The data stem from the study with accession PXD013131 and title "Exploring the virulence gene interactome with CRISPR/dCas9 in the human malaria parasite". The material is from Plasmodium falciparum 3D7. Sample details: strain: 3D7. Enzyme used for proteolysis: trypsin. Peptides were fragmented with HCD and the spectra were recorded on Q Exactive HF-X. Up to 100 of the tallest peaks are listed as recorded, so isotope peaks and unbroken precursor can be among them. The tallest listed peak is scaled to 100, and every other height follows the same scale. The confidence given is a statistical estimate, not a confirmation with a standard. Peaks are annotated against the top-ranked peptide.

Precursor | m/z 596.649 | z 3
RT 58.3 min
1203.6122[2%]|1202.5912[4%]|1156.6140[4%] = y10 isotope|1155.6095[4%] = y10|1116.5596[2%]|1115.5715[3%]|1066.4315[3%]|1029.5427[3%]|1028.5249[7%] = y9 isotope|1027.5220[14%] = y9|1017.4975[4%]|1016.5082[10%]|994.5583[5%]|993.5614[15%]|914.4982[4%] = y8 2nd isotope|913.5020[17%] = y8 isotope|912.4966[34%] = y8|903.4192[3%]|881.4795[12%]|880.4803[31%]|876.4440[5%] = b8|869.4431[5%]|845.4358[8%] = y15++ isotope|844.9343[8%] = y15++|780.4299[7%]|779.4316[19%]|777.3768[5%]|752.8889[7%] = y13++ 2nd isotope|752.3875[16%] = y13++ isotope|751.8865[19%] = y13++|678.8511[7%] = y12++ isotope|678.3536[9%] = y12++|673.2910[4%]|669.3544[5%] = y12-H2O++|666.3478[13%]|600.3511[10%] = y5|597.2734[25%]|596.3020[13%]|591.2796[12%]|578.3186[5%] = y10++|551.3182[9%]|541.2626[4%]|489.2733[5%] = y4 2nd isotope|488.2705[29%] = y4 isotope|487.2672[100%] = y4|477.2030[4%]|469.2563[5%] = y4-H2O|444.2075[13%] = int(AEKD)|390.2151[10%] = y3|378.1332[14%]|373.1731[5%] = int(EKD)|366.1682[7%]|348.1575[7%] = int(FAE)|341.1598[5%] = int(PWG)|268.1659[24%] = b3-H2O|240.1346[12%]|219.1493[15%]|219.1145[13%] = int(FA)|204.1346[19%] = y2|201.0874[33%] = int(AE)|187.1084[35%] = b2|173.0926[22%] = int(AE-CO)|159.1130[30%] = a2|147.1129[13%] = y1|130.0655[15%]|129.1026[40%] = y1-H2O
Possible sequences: {"VSVFAEKDPSQIPWGK": 0.99}
PTMs: none | Formula: C83H126N20O24 | Intensity explained: 68% | Precursor neutral mass: 1786.925 Da